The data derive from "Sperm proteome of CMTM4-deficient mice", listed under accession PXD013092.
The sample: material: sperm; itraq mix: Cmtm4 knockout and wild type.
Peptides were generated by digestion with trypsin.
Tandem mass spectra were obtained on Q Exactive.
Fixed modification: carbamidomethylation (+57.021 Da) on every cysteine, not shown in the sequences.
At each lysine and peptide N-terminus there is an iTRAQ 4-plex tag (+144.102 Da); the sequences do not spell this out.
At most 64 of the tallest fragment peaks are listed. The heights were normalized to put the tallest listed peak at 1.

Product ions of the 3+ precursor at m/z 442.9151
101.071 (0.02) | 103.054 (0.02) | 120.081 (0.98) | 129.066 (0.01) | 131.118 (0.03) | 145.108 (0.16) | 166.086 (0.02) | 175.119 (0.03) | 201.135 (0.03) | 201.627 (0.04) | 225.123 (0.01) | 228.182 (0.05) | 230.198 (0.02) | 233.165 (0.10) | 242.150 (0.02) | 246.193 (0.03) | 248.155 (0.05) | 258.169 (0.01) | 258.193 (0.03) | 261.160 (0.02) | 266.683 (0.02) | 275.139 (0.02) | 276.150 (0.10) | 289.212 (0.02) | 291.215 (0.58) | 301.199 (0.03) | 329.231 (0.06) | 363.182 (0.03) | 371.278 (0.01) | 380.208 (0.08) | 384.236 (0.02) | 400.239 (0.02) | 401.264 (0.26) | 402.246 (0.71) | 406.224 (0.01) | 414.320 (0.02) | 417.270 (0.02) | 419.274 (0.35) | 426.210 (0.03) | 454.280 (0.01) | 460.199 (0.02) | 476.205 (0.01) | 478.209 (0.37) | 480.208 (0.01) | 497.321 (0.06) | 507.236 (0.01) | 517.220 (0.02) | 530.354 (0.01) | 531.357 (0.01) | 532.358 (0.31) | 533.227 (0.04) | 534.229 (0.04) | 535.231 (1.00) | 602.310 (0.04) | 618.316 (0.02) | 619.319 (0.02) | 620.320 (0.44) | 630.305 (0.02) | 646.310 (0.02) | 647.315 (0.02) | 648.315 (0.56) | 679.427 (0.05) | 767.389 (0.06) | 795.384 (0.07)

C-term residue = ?
Lysine (K)

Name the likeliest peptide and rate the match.
MSDGLFLQK (very strong, 99%)

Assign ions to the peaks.
101.071: immonium Q
120.081: immonium F
145.108: whole tag
201.627: y2-NH3++
233.165: internal LF-CO
242.150: internal LQ
248.155: a1
258.169: y3-NH3++
261.160: internal LF
266.683: y3++
276.150: b1
291.215: y1
363.182: b2
401.264: y2-H2O
402.246: y2-NH3
419.274: y2
460.199: b3-H2O
478.209: b3
507.236: a4
517.220: b4-H2O
532.358: y3
535.231: b4
620.320: a5
630.305: b5-H2O
648.315: b5
679.427: y4
767.389: a6
795.384: b6

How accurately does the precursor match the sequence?
Referenced to the computed m/z of 442.9158, the error is -1.7 ppm.

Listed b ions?
b1, b2, b3, b4, b5 and b6.

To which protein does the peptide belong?
Isocitrate dehydrogenase [NAD] subunit alpha, mitochondrial (Idh3a, Q9D6R2), residues 206 to 214.